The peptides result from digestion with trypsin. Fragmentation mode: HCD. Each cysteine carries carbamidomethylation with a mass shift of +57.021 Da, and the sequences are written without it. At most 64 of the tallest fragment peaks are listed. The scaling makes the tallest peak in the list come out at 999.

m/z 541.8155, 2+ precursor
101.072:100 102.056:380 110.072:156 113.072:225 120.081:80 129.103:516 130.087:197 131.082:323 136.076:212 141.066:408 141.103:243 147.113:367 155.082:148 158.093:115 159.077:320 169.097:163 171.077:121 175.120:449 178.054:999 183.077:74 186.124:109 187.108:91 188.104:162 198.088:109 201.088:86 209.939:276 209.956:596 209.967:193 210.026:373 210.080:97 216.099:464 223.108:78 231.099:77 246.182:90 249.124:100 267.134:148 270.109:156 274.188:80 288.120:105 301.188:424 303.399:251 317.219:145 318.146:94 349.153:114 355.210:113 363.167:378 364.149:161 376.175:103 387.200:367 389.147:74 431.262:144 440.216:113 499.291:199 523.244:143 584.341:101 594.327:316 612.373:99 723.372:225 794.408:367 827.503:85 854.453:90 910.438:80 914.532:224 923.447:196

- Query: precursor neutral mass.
  A neutral mass of 1081.616 Da follows from (m/z − 1.00728) × 2.

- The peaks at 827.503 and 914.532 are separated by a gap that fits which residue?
  The gap is 87.029, which matches serine (S), residue mass 87.032.

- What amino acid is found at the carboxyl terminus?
  Lysine, i.e. K.

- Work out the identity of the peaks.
  m/z 147.113: y1
m/z 301.188: y3
m/z 499.291: y5
m/z 612.373: y6
m/z 827.503: y8
m/z 914.532: y9
m/z 169.097: b2
m/z 584.341: b6
m/z 129.103: y1-H2O
m/z 130.087: y1-NH3
m/z 186.124: y2-H2O
m/z 187.108: y2-NH3
m/z 141.103: a2

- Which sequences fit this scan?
  APSSKLPTPGK (99%)

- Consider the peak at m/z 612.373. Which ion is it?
  Ion: y6. m/z: 612.373. Corresponds to the last 6 residues (LPTPGK), charge 1+.

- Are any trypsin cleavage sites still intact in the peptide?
  1: after K5.

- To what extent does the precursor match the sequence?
  Against the calculated m/z of 541.8139, the error is +3.0 ppm.

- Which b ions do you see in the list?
  b2 and b6.